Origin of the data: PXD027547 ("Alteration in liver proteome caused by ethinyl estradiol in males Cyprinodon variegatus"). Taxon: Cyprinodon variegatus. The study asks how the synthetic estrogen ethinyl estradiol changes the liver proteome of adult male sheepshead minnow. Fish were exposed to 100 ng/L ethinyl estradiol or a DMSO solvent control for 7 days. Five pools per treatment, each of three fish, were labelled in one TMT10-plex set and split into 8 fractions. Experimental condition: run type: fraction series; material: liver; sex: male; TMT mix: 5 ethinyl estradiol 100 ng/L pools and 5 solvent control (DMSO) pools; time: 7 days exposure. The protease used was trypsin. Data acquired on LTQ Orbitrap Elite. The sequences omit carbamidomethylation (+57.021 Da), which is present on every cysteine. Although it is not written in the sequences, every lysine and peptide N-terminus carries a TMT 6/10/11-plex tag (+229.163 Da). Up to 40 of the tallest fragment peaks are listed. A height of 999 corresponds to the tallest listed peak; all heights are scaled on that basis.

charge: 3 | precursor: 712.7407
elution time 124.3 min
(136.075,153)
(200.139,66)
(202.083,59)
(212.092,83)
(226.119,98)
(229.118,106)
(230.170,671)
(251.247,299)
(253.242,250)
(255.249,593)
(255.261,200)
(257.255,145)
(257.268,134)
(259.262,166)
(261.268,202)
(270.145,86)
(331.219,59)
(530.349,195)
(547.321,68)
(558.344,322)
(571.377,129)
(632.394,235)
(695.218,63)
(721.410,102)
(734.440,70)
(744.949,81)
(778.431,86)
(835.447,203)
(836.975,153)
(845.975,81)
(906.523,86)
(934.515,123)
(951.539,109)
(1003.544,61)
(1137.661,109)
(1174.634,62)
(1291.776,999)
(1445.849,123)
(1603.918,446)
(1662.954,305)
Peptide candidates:
#1 TNLYGGVKPGASSLSNL, 0.99
Modifications: only the fixed ones; Mass error: +0.5 ppm; Matched intensity: 55%
Labelled peaks: [(136.075, "imm(Y)"), (202.083, "int. SN"), (226.119, "int. PGA"), (229.118, "y2-NH3"), (230.170, "intact tag"), (331.219, "b1"), (530.349, "a3"), (558.344, "b3"), (571.377, "int. GGVK"), (721.410, "b4"), (778.431, "b5"), (835.447, "b6"), (836.975, "b13-H2O++"), (845.975, "b13++"), (906.523, "a7"), (934.515, "b7"), (1291.776, "b8"), (1445.849, "b10"), (1603.918, "b12")]